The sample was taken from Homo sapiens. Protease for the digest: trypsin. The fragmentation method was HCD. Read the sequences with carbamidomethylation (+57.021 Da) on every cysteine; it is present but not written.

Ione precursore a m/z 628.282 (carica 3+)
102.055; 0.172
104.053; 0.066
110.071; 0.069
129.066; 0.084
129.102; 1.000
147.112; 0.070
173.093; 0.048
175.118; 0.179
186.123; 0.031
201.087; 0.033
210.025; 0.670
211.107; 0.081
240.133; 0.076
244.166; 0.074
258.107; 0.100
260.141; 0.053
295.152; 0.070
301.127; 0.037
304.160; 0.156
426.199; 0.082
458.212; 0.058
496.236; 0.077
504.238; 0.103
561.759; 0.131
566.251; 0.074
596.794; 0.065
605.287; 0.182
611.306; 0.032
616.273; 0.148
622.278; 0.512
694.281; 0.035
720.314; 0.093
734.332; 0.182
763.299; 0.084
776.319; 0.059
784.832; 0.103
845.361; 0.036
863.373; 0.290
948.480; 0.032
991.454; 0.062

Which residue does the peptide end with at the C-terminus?
That is arginine (R).

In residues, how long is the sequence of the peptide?
16 residues in total.

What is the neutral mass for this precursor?
The calculation (m/z − 1.00728) × 3 returns 1881.824 Da.

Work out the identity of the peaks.
- parent-H2O+++, 622.278
- y7, 863.373
- y5, 605.287
- y6, 734.332
- y1, 175.118
- a1, 102.055
- y2, 304.160
- y9++, 561.759
- y4, 504.238
- y13++, 784.832
- y12++, 720.314
- b4-H2O, 426.199
- y8++, 496.236
- b10-H2O++, 566.251
- imm. M, 104.053
- y8, 991.454
- y13-NH3++, 776.319
- internal-MK, 260.141
- internal-TA, 173.093
- y7-H2O, 845.361
- internal-AE, 201.087
- internal-GK, 186.123

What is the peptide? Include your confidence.
EGKESTEMKEETAEER
Est. probability: 0.99

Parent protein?
E3 ubiquitin-protein ligase RNF123 (RNF123, Q5XPI4), residues 465 to 480.

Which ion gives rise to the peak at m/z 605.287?
m/z 605.287 is identified as y5, representing the last 5 residues (TAEER), charge 1+.

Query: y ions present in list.
y1, y2, y4, y5, y6, y7, y8, y9, y12 and y13.

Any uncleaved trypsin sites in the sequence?
The missed-cleavage count is 2, with no cut after K3 and K9.